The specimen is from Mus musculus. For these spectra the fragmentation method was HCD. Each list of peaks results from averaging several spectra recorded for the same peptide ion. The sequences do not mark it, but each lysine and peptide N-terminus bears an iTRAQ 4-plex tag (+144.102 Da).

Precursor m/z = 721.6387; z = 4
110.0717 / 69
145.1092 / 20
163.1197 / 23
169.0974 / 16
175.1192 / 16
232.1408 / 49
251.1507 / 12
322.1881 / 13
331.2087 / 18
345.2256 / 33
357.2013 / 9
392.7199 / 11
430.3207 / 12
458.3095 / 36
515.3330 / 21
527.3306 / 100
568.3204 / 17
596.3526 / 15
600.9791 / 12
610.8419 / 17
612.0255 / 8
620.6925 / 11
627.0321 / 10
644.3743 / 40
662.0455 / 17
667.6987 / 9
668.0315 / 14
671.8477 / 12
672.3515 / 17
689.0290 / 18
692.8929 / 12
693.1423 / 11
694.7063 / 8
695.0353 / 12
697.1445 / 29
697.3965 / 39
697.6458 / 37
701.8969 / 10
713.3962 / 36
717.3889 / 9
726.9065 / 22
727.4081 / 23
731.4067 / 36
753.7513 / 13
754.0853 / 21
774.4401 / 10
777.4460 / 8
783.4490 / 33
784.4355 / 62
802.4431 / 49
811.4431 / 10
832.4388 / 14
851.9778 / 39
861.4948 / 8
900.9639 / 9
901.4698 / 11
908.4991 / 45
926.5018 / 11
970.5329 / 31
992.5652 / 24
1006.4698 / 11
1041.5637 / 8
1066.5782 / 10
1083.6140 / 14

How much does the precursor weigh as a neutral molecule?
In daltons, 2882.526, from (m/z − 1.00728) × 4.

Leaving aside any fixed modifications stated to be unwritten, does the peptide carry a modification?
Yes, this peptide carries phosphorylation on S20.

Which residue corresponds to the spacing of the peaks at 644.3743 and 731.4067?
Observed difference: 87.0324. Matching residue: serine (S). Residue mass: 87.0320.

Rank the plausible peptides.
SLLGESAPALHLNKGTPSQS(ph)PVVGR
How sure: 98%

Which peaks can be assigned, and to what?
| m/z | ion |
|---|---|
| 110.0717 | H immonium |
| 145.1092 | cleaved tag |
| 169.0974 | int(AP) |
| 175.1192 | y1 |
| 232.1408 | b1 |
| 251.1507 | int(LH) |
| 322.1881 | int(ALH) |
| 331.2087 | y3 |
| 345.2256 | b2 |
| 458.3095 | b3 |
| 515.3330 | b4 |
| 527.3306 | y5 |
| 596.3526 | y6-H3PO4 |
| 600.9791 | y15^3+ |
| 610.8419 | b11^2+ |
| 644.3743 | b5 |
| 694.7063 | y18^3+ |
| 695.0353 | y18^3+ isotope |
| 697.1445 | prec-H3PO4^4+ |
| 697.3965 | prec-H3PO4^4+ isotope |
| 697.6458 | prec-H3PO4^4+ 2nd isotope |
| 713.3962 | b6-H2O |
| 717.3889 | prec-NH3^4+ |
| 726.9065 | y13-H3PO4^2+ |
| 727.4081 | y13-H3PO4^2+ isotope |
| 731.4067 | b6 |
| 774.4401 | a7 |
| 783.4490 | y14-H3PO4^2+ |
| 784.4355 | b7-H2O |
| 802.4431 | b7 |
| 811.4431 | y8-H3PO4 |
| 832.4388 | y14^2+ |
| 900.9639 | y15^2+ |
| 901.4698 | y15^2+ isotope |
| 908.4991 | y9-H3PO4 |
| 970.5329 | b9 |
| 992.5652 | y18-H3PO4^2+ |
| 1006.4698 | y9 |
| 1083.6140 | b10 |

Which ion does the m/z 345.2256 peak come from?
Ion: b2. m/z: 345.2256. Corresponds to the first 2 residues (SL), charge 1+.

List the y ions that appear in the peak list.
y1, y3, y5, y9, y14, y15 and y18.